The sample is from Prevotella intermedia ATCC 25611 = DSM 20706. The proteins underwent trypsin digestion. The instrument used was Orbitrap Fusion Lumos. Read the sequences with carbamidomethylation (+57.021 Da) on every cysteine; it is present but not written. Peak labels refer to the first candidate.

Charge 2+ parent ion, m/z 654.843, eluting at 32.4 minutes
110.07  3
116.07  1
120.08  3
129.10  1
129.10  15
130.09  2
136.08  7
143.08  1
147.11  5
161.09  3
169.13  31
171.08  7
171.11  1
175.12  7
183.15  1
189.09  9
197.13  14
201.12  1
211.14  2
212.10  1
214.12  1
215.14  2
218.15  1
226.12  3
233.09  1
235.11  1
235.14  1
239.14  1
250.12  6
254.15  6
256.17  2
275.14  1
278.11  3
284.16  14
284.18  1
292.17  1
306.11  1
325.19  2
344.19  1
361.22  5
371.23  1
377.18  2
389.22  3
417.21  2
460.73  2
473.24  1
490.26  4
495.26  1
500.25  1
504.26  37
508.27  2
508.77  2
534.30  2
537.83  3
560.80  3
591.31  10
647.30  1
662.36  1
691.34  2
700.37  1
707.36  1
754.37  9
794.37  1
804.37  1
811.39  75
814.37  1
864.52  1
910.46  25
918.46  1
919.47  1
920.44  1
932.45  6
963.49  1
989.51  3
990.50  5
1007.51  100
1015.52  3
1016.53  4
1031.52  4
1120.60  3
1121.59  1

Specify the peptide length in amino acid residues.
Residue count: 12.

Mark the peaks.
y(1) +R at 175.12 | y(3) +SV at 361.22 | y(4) +E at 490.26 | y(5) +T at 591.31 | y(6) +Y at 754.37 | y(7) +G at 811.39 | y(8) +V at 910.46 | y(9) +P at 1007.51 | y(9)++ at 504.26 | y(10) +I at 1120.60 | y(10)++ at 560.80 | b(2) +ST at 189.09 | y(3)-NH3 at 344.19 | y(4)-NH3 at 473.24 | y(7)-NH3 at 794.37 | y(9)-H2O at 989.51 | y(9)-NH3 at 990.50 | y(9)-H2O++ at 495.26 | b(2)-H2O at 171.08 | b(3)-H2O at 284.16 | b(7)-H2O at 700.37 | a(2) at 161.09 | PV-CO internal at 169.13 | IP-CO internal at 183.15 | PV internal at 197.13 | IP internal at 211.14 | TI internal at 215.14 | PVG internal at 254.15 | PVGY internal at 417.21 | PVGYTE internal at 647.30 | Imm-Y at 136.08

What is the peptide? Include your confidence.
STIPVGYTESVR (confident, 99%)

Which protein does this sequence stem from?
UDP-glucose 6-dehydrogenase (CTI18_09370, A0A2G8IDA7), residues 121 to 132; the same sequence is also encoded elsewhere (other genes: 10).